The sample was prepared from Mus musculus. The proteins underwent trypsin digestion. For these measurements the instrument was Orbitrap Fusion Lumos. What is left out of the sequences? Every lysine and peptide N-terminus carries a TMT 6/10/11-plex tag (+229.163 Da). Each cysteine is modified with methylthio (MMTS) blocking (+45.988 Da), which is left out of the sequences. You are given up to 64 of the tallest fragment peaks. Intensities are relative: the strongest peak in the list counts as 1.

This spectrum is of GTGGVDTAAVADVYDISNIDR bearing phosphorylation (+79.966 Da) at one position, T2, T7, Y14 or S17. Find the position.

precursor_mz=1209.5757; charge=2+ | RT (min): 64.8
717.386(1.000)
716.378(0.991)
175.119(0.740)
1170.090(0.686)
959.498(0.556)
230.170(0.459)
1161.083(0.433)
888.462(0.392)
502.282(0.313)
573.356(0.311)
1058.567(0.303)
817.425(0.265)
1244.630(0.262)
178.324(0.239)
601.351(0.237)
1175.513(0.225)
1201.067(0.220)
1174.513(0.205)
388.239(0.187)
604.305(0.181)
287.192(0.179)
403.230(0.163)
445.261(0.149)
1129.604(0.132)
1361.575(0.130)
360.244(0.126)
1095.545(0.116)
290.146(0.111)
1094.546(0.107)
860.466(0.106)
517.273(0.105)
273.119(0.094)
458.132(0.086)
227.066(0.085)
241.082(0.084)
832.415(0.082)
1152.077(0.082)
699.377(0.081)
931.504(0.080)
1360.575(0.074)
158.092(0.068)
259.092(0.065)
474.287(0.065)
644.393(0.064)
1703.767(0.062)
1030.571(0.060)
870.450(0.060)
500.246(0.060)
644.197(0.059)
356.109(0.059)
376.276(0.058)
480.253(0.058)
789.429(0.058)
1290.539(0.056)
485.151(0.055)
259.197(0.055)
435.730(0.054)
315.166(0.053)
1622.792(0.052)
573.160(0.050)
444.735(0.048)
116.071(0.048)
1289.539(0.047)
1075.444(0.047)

Y14, not S17, is consistent with y5+ at 604.305, y6+ at 717.386 and y7+ at 832.415. Y14 fits b8+ at 888.462, b9+ at 959.498 and b10+ at 1058.567; the alternative, T7, fails to. On the basis of b6+ at 716.378, b8+ at 888.462 and b9+ at 959.498, the site that fits is Y14, not T2. The peptide is GTGGVDTAAVADVY[+79.9663]DISNIDR; the site is Y14.

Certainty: confident, 99%
Peak labels: y6+ 717.386; b6+ 716.378; y1+ 175.119; b9+ 959.498; intact tag 230.170; b8+ 888.462; b4+ 502.282; a5+ 573.356; b10+ 1058.567; b7+ 817.425; b12+ 1244.630; b5+ 601.351; y9+ isotope 1175.513; parent-NH3++ 1201.067; y9+ 1174.513; b2+ 388.239; y5+ 604.305; b1+ 287.192; y3+ 403.230; b3+ 445.261; b11+ 1129.604; a2+ 360.244; y2+ 290.146; a8+ 860.466; y4+ 517.273; y2-NH3+ 273.119; internal-DVY[+79.9663] 458.132; y7+ 832.415; y6-H2O+ 699.377; a9+ 931.504; y11+ 1360.575; y1-NH3+ 158.092; a4+ 474.287; a10+ 1030.571; b8-H2O+ 870.450; y4-NH3+ 500.246; a7+ 789.429; y10+ isotope 1290.539; a1+ 259.197; internal-ISN 315.166; internal-DVY[+79.9663]D 573.160; y10+ 1289.539; y8+ 1075.444